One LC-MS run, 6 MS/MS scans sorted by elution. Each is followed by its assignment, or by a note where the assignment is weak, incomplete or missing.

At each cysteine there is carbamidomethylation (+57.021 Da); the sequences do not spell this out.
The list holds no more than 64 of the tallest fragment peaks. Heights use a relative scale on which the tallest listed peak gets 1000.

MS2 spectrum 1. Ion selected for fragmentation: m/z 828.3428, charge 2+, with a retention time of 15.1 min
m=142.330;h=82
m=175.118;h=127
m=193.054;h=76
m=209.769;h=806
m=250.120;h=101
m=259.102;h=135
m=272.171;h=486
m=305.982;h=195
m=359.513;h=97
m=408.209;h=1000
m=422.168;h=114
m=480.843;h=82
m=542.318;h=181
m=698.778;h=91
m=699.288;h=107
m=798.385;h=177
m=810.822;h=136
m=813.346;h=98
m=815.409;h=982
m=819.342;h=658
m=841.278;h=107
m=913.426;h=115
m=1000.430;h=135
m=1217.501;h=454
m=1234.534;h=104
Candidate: no peptide assigned
Observed mass: 1654.671 Da

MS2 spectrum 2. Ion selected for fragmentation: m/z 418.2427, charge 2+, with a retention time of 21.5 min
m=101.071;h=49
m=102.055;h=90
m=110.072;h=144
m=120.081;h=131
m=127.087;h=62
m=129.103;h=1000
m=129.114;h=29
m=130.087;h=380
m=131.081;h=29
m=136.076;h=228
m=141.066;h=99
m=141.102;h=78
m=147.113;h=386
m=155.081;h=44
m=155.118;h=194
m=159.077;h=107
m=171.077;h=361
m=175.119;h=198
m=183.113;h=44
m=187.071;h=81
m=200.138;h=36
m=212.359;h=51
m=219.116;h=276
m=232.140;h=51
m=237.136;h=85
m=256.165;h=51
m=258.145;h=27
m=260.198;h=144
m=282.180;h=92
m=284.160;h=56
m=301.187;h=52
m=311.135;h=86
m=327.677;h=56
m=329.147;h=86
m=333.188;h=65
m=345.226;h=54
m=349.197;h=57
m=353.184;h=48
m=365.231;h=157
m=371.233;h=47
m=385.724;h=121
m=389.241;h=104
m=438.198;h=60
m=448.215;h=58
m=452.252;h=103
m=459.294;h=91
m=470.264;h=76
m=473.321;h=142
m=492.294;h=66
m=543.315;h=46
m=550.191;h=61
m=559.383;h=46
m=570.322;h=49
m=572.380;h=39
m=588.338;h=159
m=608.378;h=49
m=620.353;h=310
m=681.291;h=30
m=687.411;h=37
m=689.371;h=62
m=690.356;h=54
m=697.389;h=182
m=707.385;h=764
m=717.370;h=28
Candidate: KSGAGFLR, 0.85
Share of listed intensity explained: 20% | Cleavages seen: 4 of 7 | Observed mass: 834.471 Da
Peak identities:
707.385 → y7
620.353 → y6
175.119 → y1
120.081 → immonium F
492.294 → y4
689.371 → y7-H2O
690.356 → y7-NH3
129.114 → immonium R

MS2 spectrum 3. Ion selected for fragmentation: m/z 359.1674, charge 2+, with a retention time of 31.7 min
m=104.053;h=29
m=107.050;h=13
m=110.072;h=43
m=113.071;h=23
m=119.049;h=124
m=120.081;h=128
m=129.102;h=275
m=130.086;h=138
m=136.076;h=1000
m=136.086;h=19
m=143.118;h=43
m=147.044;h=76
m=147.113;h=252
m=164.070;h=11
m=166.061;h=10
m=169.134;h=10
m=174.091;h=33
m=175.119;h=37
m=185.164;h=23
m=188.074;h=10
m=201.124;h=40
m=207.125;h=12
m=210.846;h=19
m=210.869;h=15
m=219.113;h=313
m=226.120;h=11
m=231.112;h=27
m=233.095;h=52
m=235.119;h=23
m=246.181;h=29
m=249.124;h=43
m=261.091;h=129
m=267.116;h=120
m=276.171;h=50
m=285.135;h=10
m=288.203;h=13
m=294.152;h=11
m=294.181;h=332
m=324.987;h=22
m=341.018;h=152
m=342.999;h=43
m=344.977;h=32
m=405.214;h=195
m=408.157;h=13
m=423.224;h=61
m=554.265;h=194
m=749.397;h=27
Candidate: no peptide assigned
Observed mass: 716.320 Da

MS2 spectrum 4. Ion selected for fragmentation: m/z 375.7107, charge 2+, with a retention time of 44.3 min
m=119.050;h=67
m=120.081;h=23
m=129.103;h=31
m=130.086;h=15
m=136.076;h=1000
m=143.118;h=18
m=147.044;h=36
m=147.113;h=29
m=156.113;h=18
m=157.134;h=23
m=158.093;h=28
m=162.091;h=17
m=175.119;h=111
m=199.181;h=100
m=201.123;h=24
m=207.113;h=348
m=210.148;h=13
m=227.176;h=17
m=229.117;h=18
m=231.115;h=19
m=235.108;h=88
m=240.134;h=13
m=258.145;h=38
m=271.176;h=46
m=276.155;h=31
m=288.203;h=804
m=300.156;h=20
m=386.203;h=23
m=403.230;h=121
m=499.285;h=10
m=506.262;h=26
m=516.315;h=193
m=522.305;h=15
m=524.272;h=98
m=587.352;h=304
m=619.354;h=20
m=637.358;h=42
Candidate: YAGALQK, 0.40
Observed mass: 749.407 Da
Peak identities:
136.076 → immonium Y
207.113 → a2
587.352 → y6
516.315 → y5
235.108 → b2
258.145 → y2-NH3
129.103 → y1-H2O
147.113 → y1
130.086 → y1-NH3
499.285 → y5-NH3

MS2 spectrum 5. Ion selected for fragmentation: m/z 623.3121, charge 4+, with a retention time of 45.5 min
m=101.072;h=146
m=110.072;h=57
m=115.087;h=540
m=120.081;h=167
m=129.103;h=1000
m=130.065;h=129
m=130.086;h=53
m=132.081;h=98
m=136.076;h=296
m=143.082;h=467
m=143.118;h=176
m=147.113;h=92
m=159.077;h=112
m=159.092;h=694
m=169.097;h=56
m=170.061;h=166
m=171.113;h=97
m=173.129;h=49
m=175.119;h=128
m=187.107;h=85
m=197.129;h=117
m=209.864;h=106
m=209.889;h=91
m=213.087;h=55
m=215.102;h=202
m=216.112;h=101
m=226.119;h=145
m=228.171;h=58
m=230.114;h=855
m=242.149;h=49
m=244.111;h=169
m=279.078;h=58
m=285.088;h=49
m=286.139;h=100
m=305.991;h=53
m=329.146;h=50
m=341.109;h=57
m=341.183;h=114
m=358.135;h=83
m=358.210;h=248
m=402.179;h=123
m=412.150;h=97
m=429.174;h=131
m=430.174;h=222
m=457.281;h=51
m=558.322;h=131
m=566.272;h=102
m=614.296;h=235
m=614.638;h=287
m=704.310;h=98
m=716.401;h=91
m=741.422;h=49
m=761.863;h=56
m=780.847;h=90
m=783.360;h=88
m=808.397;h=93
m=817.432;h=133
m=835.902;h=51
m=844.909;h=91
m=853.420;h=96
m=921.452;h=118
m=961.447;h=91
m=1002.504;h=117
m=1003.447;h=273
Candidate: unidentified
Observed mass: 2489.219 Da

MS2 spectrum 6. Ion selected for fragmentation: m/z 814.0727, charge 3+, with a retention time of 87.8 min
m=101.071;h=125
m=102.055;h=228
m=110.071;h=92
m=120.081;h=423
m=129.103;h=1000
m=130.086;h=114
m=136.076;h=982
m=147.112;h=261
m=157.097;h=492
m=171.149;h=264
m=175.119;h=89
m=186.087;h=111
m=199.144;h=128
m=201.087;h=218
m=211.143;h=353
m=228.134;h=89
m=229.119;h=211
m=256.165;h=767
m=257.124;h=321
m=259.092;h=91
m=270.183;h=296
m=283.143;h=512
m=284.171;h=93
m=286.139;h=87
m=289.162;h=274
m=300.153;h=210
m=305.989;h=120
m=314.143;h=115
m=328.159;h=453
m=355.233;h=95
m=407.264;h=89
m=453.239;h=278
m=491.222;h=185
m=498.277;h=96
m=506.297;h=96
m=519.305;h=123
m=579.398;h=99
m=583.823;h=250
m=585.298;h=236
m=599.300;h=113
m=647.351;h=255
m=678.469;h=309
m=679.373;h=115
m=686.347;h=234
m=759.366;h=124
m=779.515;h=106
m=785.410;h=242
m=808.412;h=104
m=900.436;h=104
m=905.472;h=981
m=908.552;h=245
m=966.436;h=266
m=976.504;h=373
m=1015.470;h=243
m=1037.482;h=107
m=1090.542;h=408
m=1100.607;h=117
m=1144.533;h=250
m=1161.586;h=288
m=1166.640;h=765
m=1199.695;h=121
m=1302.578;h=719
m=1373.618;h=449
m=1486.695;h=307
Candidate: none found
Observed mass: 2439.196 Da

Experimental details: The sample originates from Clostridioides difficile 630. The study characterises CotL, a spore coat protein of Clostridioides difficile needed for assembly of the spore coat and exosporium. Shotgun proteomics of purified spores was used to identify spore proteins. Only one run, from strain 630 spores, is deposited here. Spore protein pellets in 8 M urea/100 mM NH4HCO3, sonicated, reduced (TCEP), alkylated (iodoacetamide), digested with Lys-C then trypsin, C18 desalted; nLC-1000 coupled to Q Exactive HF, DDA. Sample conditions: strain: 630; material: spores; extract: total spore proteins, urea 8 M. Digestion enzyme: trypsin. The peptide ions were fragmented by HCD; the mass spectrometer was Q Exactive HF.